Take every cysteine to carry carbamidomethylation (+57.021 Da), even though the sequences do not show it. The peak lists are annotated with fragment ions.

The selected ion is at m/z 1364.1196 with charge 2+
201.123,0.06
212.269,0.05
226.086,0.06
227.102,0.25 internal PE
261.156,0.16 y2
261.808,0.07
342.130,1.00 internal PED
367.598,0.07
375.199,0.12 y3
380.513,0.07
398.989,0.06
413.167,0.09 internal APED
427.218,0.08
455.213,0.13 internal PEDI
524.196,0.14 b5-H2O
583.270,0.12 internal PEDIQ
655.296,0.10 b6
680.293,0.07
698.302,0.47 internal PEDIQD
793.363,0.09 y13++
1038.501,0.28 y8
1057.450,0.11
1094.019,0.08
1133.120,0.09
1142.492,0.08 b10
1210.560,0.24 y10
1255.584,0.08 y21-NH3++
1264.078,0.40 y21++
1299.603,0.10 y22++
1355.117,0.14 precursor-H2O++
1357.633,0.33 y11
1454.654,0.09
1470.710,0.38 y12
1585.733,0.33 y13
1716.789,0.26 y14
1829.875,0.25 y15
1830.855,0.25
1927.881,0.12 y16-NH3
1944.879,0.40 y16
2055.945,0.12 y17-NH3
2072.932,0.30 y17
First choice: EAPEDIQDLMDIFGDRYCALNNK
Confidence: 99%
Alternatives: none in contention
Monoisotopic mass: 2726.2316 Da | Source protein: GTPase IMAP family member 4 (GIMAP4, Q9NUV9) | Precursor neutral mass: 2726.225 Da | Order taken from the database: P3-I6, G14-D15, R16-L20, N22-K23

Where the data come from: The sample comes from Homo sapiens. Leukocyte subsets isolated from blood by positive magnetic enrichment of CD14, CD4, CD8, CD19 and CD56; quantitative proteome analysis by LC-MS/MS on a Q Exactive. Sample conditions: clinical group: rheumatoid arthritis; material: CD4+ T cells; method: LC-MS/MS Q Exactive. Enzymatic digestion was performed using trypsin. The experiment used HCD for fragmentation.